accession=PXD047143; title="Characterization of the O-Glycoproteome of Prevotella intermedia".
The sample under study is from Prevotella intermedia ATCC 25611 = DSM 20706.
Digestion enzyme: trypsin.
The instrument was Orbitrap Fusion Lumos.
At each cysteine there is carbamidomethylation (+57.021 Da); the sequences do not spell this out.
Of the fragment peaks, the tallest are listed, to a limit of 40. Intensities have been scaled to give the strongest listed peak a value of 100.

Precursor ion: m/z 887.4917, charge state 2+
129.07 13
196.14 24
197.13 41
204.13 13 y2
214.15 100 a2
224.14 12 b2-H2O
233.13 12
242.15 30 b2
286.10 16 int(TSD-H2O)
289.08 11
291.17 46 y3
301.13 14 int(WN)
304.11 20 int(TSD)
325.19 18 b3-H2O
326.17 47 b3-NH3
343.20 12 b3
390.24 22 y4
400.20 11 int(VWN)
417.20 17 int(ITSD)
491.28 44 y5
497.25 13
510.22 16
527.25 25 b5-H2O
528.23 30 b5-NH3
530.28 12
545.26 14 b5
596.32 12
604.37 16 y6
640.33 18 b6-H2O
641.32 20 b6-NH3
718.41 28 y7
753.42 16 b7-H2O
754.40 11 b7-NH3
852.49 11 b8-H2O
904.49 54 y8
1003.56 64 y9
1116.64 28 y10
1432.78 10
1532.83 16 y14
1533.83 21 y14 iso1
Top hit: QITSDLIVWNITVSGK
Confidence: 0.99
Other contenders: -
Formula: C80H132N20O25
Calculated mass: 1772.9672 Da
Error: +0.9 ppm
Residues the ladder does not order: Q1-I2, S4-D5, G15-K16